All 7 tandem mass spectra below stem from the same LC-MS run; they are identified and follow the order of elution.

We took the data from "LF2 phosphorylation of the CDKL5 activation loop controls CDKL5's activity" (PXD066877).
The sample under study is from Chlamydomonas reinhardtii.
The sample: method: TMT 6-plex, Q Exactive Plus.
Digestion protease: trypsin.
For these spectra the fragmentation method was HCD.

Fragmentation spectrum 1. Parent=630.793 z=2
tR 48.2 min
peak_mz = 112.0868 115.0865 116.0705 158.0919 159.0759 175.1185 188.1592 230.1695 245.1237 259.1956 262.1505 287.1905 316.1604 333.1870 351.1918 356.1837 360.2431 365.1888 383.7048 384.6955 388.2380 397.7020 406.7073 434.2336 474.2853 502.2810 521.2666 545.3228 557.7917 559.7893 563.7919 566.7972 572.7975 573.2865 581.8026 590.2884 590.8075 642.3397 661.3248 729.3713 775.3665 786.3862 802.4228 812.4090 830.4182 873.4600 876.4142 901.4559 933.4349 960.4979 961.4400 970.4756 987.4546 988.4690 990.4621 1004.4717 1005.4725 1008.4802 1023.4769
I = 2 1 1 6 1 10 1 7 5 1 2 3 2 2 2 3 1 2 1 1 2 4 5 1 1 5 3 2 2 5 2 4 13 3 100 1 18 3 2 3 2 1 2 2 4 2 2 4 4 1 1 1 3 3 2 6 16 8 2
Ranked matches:
#1 [+229.1629]-GTNAS[+79.9663]STASR, 0.95
Backbone bonds with an ion: 8 of 9 | Protein's organism: Chlamydomonas reinhardtii | Observed mass: 1259.571 Da | Residues whose order the peaks leave open: A4-S5
Fragment annotation: 112.0868 -> imm(R-NH3), 158.0919 -> y1-NH3, 159.0759 -> int. AS, 175.1185 -> y1, 230.1695 -> tag ion, 245.1237 -> y2-NH3, 259.1956 -> a1, 262.1505 -> y2, 287.1905 -> b1, 316.1604 -> y3-NH3, 333.1870 -> y3, 360.2431 -> a2, 388.2380 -> b2, 434.2336 -> y4, 474.2853 -> a3, 502.2810 -> b3, 521.2666 -> y5, 581.8026 -> prec-H3PO4²⁺, 590.2884 -> y6-H3PO4, 642.3397 -> b5-H3PO4, 661.3248 -> y7-H3PO4, 729.3713 -> b6-H3PO4, 775.3665 -> y8-H3PO4, 830.4182 -> b7-H3PO4, 876.4142 -> y9-H3PO4, 901.4559 -> b8-H3PO4

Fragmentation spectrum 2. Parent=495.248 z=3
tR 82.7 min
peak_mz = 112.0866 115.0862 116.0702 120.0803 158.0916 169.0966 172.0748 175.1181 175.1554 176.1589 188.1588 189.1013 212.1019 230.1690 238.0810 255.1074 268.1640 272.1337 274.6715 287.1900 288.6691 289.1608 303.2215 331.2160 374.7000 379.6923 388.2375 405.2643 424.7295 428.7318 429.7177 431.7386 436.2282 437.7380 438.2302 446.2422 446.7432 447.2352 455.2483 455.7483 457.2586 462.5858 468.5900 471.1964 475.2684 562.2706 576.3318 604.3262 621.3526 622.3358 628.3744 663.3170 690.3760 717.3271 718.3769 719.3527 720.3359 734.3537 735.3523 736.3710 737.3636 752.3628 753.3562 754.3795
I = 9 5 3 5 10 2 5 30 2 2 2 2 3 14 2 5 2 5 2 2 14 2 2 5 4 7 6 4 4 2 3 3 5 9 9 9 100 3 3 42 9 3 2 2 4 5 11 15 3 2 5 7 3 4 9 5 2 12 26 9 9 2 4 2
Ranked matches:
#1 [+229.1629]-EC[+57.0215]RT[+79.9663]PAVVSR, 0.90
Backbone bonds with an ion: 3 of 9 | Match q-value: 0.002 | Protein's organism: Chlamydomonas reinhardtii | Observed mass: 1482.722 Da | Residues whose order the peaks leave open: E1-T4, P5-V7, V8-S9
Fragment annotation: 112.0866 -> imm(R-NH3), 158.0916 -> y1-NH3, 175.1181 -> y1, 230.1690 -> tag ion, 331.2160 -> a1, 379.6923 -> b4-H3PO4²⁺, 462.5858 -> prec-H3PO4³⁺, 562.2706 -> b7²⁺, 628.3744 -> y6

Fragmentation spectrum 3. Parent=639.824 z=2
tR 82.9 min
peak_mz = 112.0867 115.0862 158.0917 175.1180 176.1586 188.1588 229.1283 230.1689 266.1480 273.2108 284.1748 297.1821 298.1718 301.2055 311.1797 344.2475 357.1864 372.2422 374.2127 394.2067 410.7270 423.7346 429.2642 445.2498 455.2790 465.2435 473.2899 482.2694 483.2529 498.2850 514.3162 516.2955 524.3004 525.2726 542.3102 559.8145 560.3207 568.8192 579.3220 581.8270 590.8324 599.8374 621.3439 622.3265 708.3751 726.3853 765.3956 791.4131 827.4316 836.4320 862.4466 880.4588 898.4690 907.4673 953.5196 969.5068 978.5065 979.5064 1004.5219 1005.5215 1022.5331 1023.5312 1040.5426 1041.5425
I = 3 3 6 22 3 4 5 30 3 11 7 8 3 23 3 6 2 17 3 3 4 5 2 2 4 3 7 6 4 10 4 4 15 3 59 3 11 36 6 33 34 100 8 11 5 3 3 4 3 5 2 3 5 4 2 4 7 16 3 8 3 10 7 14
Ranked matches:
#1 [+229.1629]-AATS[+79.9663]PPAGAAR, 0.95
#2 [+229.1629]-AAT[+79.9663]SPPAGAAR, 0.05
The fragments leave the site open.
Backbone bonds with an ion: 6 of 10 | Observed mass: 1277.633 Da | Residues whose order the peaks leave open: S4-P6, G8-A10
Fragment annotation (best match): 112.0867 -> imm(R-NH3), 158.0917 -> y1-NH3, 175.1180 -> y1, 229.1283 -> y2-NH3, 230.1689 -> tag ion, 266.1480 -> int. PPA, 273.2108 -> a1, 301.2055 -> b1, 344.2475 -> a2, 357.1864 -> y4-NH3, 372.2422 -> b2, 374.2127 -> y4, 394.2067 -> int. PPAGA, 445.2498 -> y5, 455.2790 -> b3-H2O, 465.2435 -> int. PPAGAA, 473.2899 -> b3, 525.2726 -> y6-NH3, 590.8324 -> prec-H3PO4²⁺, 622.3265 -> y7-NH3, 708.3751 -> y8-H3PO4, 880.4588 -> y10-H3PO4

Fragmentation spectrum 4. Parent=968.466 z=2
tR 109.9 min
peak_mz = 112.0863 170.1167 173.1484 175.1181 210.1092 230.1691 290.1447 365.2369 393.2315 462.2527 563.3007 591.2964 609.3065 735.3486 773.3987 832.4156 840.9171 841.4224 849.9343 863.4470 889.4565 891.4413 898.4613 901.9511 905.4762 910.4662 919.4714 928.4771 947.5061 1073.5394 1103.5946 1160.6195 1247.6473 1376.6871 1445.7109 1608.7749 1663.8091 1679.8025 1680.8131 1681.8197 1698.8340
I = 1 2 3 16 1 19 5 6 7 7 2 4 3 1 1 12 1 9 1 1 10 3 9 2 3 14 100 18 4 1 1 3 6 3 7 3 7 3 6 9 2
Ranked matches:
#1 [+229.1629]-YS[+79.9663]ESGGVGGGK[+229.1629]EDR, 0.98
Backbone bonds with an ion: 8 of 13 | Protein's organism: Chlamydomonas reinhardtii | Observed mass: 1934.917 Da | Residues whose order the peaks leave open: G6-V7, G8-E12
Fragment annotation: 112.0863 -> imm(R-NH3), 175.1181 -> y1, 230.1691 -> tag ion, 290.1447 -> y2, 365.2369 -> a1, 393.2315 -> b1, 462.2527 -> b2-H3PO4, 591.2964 -> b3-H3PO4, 735.3486 -> b5-H3PO4, 832.4156 -> b13-H3PO4²⁺, 891.4413 -> b7-H3PO4, 919.4714 -> prec-H3PO4²⁺, 947.5061 -> y7, 1103.5946 -> y9, 1160.6195 -> y10, 1247.6473 -> y11, 1376.6871 -> y12, 1445.7109 -> y13-H3PO4

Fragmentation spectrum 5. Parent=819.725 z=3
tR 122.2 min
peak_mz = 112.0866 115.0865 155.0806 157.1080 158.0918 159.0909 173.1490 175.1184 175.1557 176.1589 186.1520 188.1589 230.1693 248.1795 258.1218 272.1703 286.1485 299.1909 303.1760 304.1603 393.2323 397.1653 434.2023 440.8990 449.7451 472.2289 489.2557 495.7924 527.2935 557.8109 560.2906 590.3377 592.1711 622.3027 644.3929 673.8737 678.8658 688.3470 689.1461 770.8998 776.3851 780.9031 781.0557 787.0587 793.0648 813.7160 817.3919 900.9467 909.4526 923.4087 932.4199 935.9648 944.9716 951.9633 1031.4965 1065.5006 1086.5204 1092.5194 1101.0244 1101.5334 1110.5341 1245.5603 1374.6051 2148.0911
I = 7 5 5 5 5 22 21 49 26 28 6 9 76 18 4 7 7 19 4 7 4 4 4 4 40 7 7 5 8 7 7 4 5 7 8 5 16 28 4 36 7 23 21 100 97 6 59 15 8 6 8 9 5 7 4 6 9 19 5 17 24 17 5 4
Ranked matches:
#1 [+229.1629]-S[+79.9663]GTGGGK[+229.1629]EGGQADEGAAWQR, 0.95
Backbone bonds with an ion: 11 of 19 | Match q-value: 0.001 | Protein's organism: Chlamydomonas reinhardtii | Observed mass: 2456.153 Da | Residues whose order the peaks leave open: G2-T3, G4-K7, G9-A12, G15-A16
Fragment annotation: 112.0866 -> imm(R-NH3), 157.1080 -> y1-H2O, 158.0918 -> y1-NH3, 159.0909 -> imm(W), 175.1184 -> y1, 230.1693 -> tag ion, 286.1485 -> y2-NH3, 303.1760 -> y2, 397.1653 -> b1, 472.2289 -> y3-NH3, 489.2557 -> y3, 557.8109 -> b8-H3PO4²⁺, 560.2906 -> y4, 678.8658 -> b11-H3PO4²⁺, 688.3470 -> y6, 787.0587 -> prec-H3PO4³⁺, 813.7160 -> prec-H2O³⁺, 817.3919 -> y7, 932.4199 -> y8, 935.9648 -> b17-H3PO4²⁺, 951.9633 -> y17²⁺, 1245.5603 -> y12, 1374.6051 -> y13

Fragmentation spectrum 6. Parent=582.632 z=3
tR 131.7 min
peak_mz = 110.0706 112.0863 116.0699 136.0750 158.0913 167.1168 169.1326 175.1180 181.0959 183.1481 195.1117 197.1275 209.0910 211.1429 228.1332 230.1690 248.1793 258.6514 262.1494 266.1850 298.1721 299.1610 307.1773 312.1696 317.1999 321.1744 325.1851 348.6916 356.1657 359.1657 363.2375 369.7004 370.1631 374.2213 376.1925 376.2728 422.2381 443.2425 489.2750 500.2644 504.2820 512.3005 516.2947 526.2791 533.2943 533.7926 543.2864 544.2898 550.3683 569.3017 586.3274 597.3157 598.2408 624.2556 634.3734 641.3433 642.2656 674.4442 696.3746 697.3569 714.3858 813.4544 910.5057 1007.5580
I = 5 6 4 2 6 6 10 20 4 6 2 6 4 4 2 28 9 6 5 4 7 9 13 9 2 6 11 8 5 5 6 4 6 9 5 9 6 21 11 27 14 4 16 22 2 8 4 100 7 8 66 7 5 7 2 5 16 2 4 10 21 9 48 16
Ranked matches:
#1 [+229.1629]-SGS[+79.9663]TPPPVQPLNSR, 0.85
#2 [+229.1629]-SGST[+79.9663]PPPVQPLNSR, 0.15
The fragments leave the site open.
Backbone bonds with an ion: 12 of 13 | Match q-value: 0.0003 | Protein's organism: Chlamydomonas reinhardtii | Observed mass: 1744.874 Da | Residues whose order the peaks leave open: S3-T4
Fragment annotation (best match): 112.0863 -> imm(R-NH3), 158.0913 -> y1-NH3, 167.1168 -> int. PP-CO, 169.1326 -> int. PV-CO, 175.1180 -> y1, 183.1481 -> int. PL-CO, 195.1117 -> int. PP, 197.1275 -> int. PV, 211.1429 -> int. PL, 228.1332 -> int. VQ, 230.1690 -> tag ion, 262.1494 -> y2, 317.1999 -> b1, 325.1851 -> int. PVQ, 348.6916 -> y6-H2O²⁺, 359.1657 -> y3-NH3, 374.2213 -> b2, 376.1925 -> y3, 422.2381 -> int. PPVQ, 443.2425 -> b3-H3PO4, 489.2750 -> y4, 504.2820 -> y9²⁺, 544.2898 -> b4-H3PO4, 569.3017 -> y5-NH3, 586.3274 -> y5, 624.2556 -> b4-H2O, 641.3433 -> b5-H3PO4, 642.2656 -> b4, 696.3746 -> y6-H2O, 697.3569 -> y6-NH3, 714.3858 -> y6, 813.4544 -> y7, 910.5057 -> y8, 1007.5580 -> y9

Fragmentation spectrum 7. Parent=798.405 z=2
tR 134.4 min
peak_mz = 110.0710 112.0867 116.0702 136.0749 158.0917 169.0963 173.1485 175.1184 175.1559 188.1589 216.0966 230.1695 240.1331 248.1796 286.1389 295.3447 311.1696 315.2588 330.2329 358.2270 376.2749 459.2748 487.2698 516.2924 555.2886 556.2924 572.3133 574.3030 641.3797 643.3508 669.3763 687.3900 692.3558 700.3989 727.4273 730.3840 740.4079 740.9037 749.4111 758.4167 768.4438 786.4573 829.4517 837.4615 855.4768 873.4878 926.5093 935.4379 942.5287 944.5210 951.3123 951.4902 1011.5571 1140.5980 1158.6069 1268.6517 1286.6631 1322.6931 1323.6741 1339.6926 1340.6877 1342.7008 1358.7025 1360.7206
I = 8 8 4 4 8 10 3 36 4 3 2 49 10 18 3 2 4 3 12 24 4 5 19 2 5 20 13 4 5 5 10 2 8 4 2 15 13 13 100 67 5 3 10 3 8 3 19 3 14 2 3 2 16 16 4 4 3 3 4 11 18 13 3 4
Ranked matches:
#1 [+229.1629]-QES[+79.9663]LVSAPAAASR, 0.99
Backbone bonds with an ion: 8 of 12 | Protein's organism: Chlamydomonas reinhardtii | Observed mass: 1594.795 Da | Residues whose order the peaks leave open: P8-S12
Fragment annotation: 112.0867 -> imm(R-NH3), 158.0917 -> y1-NH3, 169.0963 -> int. AP, 175.1184 -> y1, 230.1695 -> tag ion, 240.1331 -> int. APA, 311.1696 -> int. APAA, 330.2329 -> a1, 358.2270 -> b1, 459.2748 -> a2, 487.2698 -> b2, 555.2886 -> y6-NH3, 556.2924 -> b3-H3PO4, 572.3133 -> y6, 643.3508 -> y7, 669.3763 -> b4-H3PO4, 730.3840 -> y8, 749.4111 -> prec-H3PO4²⁺, 768.4438 -> b5-H3PO4, 829.4517 -> y9, 855.4768 -> b6-H3PO4, 926.5093 -> b7-H3PO4, 935.4379 -> b6-H2O, 942.5287 -> y10, 1011.5571 -> y11-H3PO4, 1140.5980 -> y12-H3PO4